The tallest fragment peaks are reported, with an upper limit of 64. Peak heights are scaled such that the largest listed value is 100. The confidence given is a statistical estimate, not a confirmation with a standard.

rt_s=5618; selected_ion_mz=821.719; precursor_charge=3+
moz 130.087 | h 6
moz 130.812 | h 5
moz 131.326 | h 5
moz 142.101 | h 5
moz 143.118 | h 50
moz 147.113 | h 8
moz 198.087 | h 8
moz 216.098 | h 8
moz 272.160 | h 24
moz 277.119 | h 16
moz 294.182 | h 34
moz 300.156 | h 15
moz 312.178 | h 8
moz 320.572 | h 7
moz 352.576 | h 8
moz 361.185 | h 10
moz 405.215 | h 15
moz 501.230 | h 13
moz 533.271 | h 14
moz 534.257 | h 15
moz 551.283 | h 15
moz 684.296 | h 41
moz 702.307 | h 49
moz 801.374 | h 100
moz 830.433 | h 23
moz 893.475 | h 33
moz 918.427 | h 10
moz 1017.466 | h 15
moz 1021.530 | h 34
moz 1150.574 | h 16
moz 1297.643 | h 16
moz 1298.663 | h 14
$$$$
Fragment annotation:
130.087 y1-NH3
143.118 a1
147.113 y1
272.160 a2
277.119 int(FE)
294.182 y2
300.156 b2
361.185 int(NVF)
405.215 y3-H2O
501.230 b5
533.271 y4-H2O
534.257 y4-NH3
551.283 y4
684.296 b7-H2O
702.307 b7
801.374 b8
893.475 y7
1017.466 b10-H2O
1021.530 y8
1150.574 y9
1297.643 y10
Best hit: [Carbamidomethyl]-IEGGSSNVFSMFEQTQIQEFK - 70%; or something unlisted - 30%
Observed mass: 2462.135 Da

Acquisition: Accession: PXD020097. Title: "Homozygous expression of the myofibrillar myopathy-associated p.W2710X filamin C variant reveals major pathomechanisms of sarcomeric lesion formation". Taxonomy: Mus musculus. Sample details: material: soleus muscle fiber sarcoplasm, laser-microdissected; extract: tryptic digest. Digestion: trypsin. Note that the instrument was Q Exactive.